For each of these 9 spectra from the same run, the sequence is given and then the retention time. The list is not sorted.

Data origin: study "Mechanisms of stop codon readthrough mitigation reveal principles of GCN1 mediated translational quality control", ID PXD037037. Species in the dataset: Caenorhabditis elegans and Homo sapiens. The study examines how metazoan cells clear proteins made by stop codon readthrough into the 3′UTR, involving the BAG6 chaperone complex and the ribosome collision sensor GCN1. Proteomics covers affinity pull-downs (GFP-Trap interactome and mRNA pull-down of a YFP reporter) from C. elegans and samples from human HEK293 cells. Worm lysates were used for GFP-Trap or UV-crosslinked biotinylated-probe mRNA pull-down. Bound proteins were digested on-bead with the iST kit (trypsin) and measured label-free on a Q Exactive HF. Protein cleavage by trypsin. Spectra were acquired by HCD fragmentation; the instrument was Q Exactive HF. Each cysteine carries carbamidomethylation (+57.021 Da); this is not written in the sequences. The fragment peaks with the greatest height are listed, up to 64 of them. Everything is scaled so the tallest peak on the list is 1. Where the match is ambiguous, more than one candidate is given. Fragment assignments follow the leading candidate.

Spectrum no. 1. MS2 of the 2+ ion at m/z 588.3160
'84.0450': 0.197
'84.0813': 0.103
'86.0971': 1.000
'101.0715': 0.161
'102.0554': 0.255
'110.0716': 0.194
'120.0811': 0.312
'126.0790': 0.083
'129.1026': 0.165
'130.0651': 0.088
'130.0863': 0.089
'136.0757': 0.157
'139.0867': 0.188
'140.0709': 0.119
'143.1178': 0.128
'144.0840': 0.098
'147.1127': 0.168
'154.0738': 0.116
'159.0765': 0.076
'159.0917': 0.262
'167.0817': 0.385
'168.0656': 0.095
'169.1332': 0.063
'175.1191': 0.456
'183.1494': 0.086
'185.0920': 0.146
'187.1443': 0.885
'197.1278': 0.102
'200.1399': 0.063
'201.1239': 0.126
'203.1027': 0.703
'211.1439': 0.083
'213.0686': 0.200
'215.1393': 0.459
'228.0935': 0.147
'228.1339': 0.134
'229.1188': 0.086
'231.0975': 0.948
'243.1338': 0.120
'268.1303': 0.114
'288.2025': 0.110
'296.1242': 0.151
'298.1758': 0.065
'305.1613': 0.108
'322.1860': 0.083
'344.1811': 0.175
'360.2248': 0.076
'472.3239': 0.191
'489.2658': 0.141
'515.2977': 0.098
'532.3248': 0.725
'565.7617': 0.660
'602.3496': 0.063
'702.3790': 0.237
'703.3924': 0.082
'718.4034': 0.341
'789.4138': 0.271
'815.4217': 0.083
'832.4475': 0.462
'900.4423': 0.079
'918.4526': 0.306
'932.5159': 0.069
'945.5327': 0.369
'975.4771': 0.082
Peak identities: 84.0450: immonium E-H2O | 86.0971: immonium L/I | 102.0554: immonium E | 120.0811: immonium F | 159.0917: immonium W | 175.1191: y1 | 183.1494: PI-CO internal | 200.1399: IN-CO internal | 203.1027: a2 | 211.1439: PI internal | 215.1393: EI-CO internal | 228.1339: IN internal | 231.0975: b2 | 243.1338: EI internal | 305.1613: y2-NH3 | 322.1860: y2 | 344.1811: b3 | 515.2977: y4-NH3 | 532.3248: y4 | 718.4034: y5 | 815.4217: y6-NH3 | 832.4475: y6 | 945.5327: y7
Putative IDs:
1. TEINWPIFR - confident
Retention time: 140.1 min

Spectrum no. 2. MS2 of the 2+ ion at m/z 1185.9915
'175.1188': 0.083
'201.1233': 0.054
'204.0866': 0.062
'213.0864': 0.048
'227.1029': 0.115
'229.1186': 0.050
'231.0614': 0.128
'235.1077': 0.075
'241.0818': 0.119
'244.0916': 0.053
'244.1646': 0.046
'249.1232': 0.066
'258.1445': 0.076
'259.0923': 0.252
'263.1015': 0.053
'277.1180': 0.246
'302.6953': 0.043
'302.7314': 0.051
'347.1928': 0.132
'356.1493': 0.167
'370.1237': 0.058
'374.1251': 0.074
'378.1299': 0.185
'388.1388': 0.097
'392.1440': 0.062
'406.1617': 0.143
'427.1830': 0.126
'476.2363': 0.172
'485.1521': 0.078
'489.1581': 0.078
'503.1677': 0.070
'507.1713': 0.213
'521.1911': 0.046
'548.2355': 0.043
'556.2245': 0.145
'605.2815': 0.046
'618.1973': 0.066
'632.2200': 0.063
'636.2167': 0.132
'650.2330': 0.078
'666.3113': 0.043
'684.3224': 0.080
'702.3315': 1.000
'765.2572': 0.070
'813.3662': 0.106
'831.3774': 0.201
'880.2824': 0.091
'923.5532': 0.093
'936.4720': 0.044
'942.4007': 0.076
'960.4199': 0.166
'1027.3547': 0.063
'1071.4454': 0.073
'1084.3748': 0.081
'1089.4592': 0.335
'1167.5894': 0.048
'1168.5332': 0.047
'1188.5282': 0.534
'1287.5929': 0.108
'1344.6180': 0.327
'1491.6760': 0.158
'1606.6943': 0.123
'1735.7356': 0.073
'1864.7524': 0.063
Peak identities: 201.1233: VE-CO internal | 227.1029: EP internal | 229.1186: VE internal | 231.0614: b2 | 235.1077: DF-CO internal | 241.0818: EE-H2O internal | 249.1232: FE-CO internal | 258.1445: y2-H2O | 259.0923: EE internal | 263.1015: DF internal | 277.1180: FE internal | 347.1928: y3 | 378.1299: b3 | 392.1440: DFE internal | 406.1617: FEE internal | 427.1830: PEEA internal | 476.2363: y4 | 489.1581: b4-H2O | 507.1713: b4 | 521.1911: DFEE internal | 556.2245: PEEAE internal | 605.2815: y5 | 636.2167: b5 | 684.3224: y6-H2O | 702.3315: y6 | 765.2572: b6 | 813.3662: y7-H2O | 831.3774: y7 | 880.2824: b7 | 942.4007: y8-H2O | 960.4199: y8 | 1027.3547: b8 | 1071.4454: y9-H2O | 1084.3748: b9 | 1089.4592: y9 | 1188.5282: y10 | 1287.5929: y11 | 1344.6180: y12 | 1491.6760: y13
Putative IDs:
1. DDFEEEDFGVVEEEPEEAEK - confident
Retention time: 119.3 min

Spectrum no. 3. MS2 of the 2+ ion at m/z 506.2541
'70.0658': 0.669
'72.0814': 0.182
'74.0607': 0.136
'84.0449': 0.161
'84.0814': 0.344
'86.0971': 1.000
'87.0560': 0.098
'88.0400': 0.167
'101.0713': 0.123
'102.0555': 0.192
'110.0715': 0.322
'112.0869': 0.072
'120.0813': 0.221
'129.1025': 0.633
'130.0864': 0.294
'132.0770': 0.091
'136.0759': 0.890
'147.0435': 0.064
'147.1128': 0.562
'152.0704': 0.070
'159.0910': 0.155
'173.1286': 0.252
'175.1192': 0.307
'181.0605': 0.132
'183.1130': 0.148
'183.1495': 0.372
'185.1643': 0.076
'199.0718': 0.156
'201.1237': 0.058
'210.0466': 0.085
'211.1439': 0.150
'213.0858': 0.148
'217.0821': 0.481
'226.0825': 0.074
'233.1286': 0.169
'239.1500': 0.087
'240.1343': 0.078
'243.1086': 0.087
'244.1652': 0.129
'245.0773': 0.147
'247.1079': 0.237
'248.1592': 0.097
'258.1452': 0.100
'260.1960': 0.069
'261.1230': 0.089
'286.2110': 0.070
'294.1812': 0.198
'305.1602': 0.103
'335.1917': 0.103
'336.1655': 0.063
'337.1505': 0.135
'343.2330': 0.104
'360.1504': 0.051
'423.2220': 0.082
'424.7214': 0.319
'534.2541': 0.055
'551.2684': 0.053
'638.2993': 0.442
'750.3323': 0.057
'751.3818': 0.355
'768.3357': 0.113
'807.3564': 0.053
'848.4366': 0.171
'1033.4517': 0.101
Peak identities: 70.0658: immonium P | 74.0607: immonium T | 84.0449: immonium E-H2O | 84.0814: immonium K-NH3 | 86.0971: immonium L/I | 102.0555: immonium E | 129.1025: y1-H2O | 130.0864: y1-NH3 | 136.0759: immonium Y | 147.1128: y1 | 173.1286: LS-CO internal | 183.1130: LS-H2O internal | 183.1495: PL-CO internal | 199.0718: SE-H2O internal | 201.1237: LS internal | 211.1439: PL internal | 217.0821: SE internal | 233.1286: a2 | 248.1592: y2 | 261.1230: b2 | 335.1917: y3 | 424.7214: y8^2 | 551.2684: y5 | 638.2993: y6 | 751.3818: y7 | 848.4366: y8
Putative IDs:
1. YPLSSESTK - confident
Retention time: 31.4 min

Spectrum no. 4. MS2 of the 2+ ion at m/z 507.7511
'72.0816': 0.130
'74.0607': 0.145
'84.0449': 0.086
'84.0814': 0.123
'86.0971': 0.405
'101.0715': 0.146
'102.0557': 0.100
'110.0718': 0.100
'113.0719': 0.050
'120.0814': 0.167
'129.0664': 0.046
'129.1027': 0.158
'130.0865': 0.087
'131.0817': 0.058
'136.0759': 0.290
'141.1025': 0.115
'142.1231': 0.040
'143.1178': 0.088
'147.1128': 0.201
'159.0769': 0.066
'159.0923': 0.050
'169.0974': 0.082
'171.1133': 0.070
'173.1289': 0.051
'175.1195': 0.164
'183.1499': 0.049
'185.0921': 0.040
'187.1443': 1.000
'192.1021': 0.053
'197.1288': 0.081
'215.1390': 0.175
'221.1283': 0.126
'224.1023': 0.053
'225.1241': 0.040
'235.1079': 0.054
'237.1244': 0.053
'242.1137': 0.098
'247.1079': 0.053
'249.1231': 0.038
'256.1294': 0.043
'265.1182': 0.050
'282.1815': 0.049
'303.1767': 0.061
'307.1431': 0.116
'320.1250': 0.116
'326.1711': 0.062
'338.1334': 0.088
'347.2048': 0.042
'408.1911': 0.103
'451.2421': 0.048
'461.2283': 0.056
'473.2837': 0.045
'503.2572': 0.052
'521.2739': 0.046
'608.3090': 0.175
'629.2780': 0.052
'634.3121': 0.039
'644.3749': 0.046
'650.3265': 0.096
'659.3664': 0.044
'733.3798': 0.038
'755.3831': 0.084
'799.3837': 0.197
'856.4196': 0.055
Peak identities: 74.0607: immonium T | 84.0814: immonium K-NH3 | 86.0971: immonium L/I | 120.0814: immonium F | 129.1027: y1-H2O | 130.0865: y1-NH3 | 131.0817: a2 | 147.1128: y1 | 159.0769: b2 | 242.1137: b3-H2O | 307.1431: y2 | 408.1911: y3 | 503.2572: y4-H2O | 521.2739: y4 | 608.3090: y5 | 755.3831: y6 | 856.4196: y7
Putative IDs:
1. GTTFSLTCK - confident
Retention time: 61.0 min

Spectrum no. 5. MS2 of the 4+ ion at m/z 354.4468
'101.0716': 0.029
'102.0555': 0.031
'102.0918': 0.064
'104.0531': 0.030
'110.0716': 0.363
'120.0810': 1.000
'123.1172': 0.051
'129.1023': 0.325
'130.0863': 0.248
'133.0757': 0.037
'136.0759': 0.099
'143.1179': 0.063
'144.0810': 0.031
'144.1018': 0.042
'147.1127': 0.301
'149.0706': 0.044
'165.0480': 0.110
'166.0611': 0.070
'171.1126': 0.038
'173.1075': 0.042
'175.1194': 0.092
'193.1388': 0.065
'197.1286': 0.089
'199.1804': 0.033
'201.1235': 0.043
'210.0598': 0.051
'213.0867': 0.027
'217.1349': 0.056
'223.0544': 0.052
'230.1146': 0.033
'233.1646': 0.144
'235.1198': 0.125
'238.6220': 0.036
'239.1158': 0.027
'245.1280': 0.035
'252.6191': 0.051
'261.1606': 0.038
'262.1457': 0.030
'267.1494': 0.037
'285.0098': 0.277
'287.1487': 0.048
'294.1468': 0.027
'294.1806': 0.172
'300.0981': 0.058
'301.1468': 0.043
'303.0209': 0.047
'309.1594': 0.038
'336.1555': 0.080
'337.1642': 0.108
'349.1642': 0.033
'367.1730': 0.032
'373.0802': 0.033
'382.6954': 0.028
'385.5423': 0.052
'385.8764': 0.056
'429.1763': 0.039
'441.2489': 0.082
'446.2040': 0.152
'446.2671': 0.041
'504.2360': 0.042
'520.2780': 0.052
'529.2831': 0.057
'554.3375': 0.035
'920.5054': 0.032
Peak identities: 101.0716: immonium Q | 110.0716: immonium H | 120.0810: immonium F | 129.1023: y1-H2O | 130.0863: y1-NH3 | 147.1127: y1 | 217.1349: FP-CO internal | 230.1146: TQ internal | 233.1646: a2 | 235.1198: PH internal | 239.1158: HT internal | 245.1280: FP internal | 261.1606: b2 | 294.1806: y2 | 349.1642: HTQ-H2O internal | 367.1730: HTQ internal | 385.5423: y9^3 | 385.8764: y9^3 isotope | 441.2489: y3 | 504.2360: HTQH internal | 520.2780: y8-H2O^2 | 529.2831: y8^2 | 554.3375: y4 | 920.5054: y7
Putative IDs:
1. LFPHTQHLFFK - confident
Retention time: 93.0 min

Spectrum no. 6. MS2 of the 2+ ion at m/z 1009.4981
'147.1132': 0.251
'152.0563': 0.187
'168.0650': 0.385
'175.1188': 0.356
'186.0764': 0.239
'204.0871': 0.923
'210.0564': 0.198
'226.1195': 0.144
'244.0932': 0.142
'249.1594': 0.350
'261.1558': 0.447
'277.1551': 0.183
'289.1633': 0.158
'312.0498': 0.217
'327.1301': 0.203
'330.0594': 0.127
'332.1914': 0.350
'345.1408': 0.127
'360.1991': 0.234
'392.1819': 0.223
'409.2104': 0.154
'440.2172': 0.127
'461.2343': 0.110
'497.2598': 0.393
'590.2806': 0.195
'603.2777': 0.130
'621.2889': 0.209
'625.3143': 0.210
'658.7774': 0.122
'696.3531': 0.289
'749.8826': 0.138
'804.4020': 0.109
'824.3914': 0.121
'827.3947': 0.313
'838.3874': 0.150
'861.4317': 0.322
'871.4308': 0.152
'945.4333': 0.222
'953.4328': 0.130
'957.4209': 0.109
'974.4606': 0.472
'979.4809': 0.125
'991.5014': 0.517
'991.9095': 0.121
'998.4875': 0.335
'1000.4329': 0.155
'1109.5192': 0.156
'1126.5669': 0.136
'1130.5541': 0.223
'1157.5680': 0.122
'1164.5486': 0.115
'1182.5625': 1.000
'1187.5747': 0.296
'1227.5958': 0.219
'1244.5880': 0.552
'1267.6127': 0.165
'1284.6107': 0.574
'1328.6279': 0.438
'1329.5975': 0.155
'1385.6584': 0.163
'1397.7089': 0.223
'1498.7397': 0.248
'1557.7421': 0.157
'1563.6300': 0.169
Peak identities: 147.1132: y1 | 249.1594: a2 | 261.1558: y2 | 277.1551: b2 | 327.1301: DQT-H2O internal | 332.1914: y3 | 345.1408: DQT internal | 392.1819: b3 | 461.2343: y4 | 590.2806: y5 | 603.2777: b5-H2O | 621.2889: b5 | 749.8826: y14^2 | 804.4020: y7 | 861.4317: y8 | 871.4308: y16^2 | 998.4875: y9 | 1109.5192: y10-NH3 | 1126.5669: y10 | 1157.5680: b10 | 1227.5958: y11 | 1267.6127: y12-NH3 | 1284.6107: y12 | 1397.7089: y13 | 1498.7397: y14 | 1557.7421: b14
Putative IDs:
1. LYDQTLGTQHGTIEEANK - confident
Retention time: 62.6 min

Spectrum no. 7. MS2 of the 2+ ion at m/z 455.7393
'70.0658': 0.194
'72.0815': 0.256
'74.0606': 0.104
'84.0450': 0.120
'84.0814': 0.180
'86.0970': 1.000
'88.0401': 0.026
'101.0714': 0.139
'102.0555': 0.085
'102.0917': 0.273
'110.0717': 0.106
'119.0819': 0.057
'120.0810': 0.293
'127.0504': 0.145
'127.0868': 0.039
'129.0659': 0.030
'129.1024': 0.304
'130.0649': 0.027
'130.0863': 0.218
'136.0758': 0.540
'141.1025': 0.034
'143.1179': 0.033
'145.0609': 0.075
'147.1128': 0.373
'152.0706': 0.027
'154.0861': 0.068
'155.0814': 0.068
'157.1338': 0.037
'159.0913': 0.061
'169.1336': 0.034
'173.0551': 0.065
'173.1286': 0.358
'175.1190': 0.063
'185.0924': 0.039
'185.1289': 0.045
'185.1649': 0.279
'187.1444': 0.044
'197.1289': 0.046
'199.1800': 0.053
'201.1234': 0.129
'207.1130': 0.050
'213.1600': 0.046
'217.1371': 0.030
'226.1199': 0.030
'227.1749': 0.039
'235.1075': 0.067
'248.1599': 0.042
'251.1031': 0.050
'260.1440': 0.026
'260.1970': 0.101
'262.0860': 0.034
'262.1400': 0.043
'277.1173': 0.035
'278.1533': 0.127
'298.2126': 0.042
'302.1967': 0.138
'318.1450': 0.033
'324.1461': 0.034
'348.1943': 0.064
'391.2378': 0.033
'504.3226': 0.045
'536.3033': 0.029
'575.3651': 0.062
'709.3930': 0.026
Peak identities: 84.0814: immonium K-NH3 | 86.0970: immonium L/I | 88.0401: immonium D | 129.1024: y1-H2O | 130.0863: y1-NH3 | 136.0758: immonium Y | 145.0609: a2 | 147.1128: y1 | 173.0551: b2 | 260.1440: y2-H2O | 278.1533: y2 | 298.2126: ALI internal | 348.1943: YAL internal | 391.2378: y3 | 504.3226: y4
Putative IDs:
1. GDYALIMK - confident
Retention time: 78.5 min

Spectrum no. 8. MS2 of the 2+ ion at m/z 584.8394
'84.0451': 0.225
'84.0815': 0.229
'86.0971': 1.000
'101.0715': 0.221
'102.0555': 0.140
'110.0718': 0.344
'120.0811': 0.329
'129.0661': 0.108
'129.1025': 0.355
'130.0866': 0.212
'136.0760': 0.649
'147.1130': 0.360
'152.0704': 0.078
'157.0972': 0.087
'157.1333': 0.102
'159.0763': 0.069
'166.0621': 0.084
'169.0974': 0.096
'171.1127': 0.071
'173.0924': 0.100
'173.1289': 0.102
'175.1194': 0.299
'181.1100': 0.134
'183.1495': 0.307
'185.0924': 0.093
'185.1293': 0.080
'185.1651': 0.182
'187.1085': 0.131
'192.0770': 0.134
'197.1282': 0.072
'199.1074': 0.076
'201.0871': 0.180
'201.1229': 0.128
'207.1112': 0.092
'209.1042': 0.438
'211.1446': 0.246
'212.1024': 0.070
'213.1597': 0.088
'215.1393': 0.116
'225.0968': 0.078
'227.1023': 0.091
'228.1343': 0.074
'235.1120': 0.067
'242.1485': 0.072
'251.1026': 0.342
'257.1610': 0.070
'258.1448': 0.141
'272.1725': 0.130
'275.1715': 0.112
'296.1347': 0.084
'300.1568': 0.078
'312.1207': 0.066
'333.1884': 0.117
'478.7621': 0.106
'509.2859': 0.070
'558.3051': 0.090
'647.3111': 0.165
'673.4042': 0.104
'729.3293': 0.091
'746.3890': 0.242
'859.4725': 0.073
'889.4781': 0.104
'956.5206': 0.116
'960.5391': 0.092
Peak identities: 84.0451: immonium Q-NH3 | 86.0971: immonium L/I | 101.0715: immonium Q | 175.1194: y1 | 185.1651: a2 | 213.1597: b2 | 333.1884: y3 | 478.7621: y9^2 | 647.3111: y6 | 859.4725: y8 | 956.5206: y9
Putative IDs:
1. VLPLVAQDGTR - confident
Retention time: 80.7 min

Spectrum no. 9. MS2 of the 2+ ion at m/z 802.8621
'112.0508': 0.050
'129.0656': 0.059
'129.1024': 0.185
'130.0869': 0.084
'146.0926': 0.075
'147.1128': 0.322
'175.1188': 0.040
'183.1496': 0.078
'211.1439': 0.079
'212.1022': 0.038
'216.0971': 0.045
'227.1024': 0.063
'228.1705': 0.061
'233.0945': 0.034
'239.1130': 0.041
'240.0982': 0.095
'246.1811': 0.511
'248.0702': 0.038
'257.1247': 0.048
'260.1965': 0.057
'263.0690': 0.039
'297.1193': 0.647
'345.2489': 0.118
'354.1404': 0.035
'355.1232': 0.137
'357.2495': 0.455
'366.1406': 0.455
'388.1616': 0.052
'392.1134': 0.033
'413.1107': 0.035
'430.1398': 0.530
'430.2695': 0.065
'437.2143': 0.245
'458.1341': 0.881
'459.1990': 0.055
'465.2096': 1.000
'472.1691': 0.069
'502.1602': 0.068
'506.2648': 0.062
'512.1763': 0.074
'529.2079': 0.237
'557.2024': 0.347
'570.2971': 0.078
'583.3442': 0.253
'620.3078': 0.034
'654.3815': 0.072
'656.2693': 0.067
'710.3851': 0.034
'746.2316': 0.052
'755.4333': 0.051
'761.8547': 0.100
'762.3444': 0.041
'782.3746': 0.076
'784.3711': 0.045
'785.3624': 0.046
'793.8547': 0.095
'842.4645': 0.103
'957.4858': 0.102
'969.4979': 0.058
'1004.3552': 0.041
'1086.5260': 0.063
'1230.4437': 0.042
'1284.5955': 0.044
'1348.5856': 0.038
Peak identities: 129.1024: y1-H2O | 130.0869: y1-NH3 | 147.1128: y1 | 239.1130: b2-H2O | 240.0982: b2-NH3 | 257.1247: b2 | 260.1965: y2 | 354.1404: b3-H2O | 355.1232: b3-NH3 | 357.2495: y3 | 392.1134: DM[+15.9949]E internal | 502.1602: b4-NH3 | 583.3442: y5 | 654.3815: y6 | 746.2316: b6-NH3 | 755.4333: y7 | 793.8547: prec-H2O^2 | 842.4645: y8 | 957.4858: y9 | 1004.3552: b9-H2O | 1086.5260: y10 | 1230.4437: b11-H2O | 1284.5955: y12-CH4SO | 1348.5856: y12
Putative IDs:
1. QQDM[+15.9949]EDSTAPEPLK - confident
Retention time: 45.1 min